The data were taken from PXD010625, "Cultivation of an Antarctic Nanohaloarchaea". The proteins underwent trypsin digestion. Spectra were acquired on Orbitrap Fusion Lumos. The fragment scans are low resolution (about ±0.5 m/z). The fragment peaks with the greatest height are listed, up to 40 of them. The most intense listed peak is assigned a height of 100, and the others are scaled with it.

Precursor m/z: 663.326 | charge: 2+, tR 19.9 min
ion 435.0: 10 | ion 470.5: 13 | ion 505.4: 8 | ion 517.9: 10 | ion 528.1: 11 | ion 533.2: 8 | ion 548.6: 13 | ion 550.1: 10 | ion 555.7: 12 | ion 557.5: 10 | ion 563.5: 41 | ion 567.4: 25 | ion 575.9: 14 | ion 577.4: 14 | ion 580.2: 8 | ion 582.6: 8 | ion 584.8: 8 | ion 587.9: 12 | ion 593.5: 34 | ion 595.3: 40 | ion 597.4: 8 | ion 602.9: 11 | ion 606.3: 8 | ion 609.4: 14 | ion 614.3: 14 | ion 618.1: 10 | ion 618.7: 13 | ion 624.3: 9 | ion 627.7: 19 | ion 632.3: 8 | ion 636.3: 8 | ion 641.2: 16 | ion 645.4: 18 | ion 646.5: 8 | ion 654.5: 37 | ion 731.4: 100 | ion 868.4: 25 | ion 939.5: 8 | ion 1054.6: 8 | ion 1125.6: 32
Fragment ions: y7 at 731.4 | y11++ at 563.5 | b6 at 595.3 | prec-H2O++ at 654.5 | y11 at 1125.6 | y8 at 868.4 | b6-H2O at 577.4 | y9++ at 470.5 | y10++ at 528.1 | y8++ at 435.0 | y10 at 1054.6 | y9 at 939.5 | y5 at 505.4
Candidate sequences:
- TVADAHPEGTTAR [99%]
Modified residues: none
Formula: C54H88N18O21
Calculated monoisotopic mass: 1324.6371 Da
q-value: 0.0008
Observed mass: 1324.637 Da
Residues the ladder does not order: T1-V2, P7-E8, G9-R13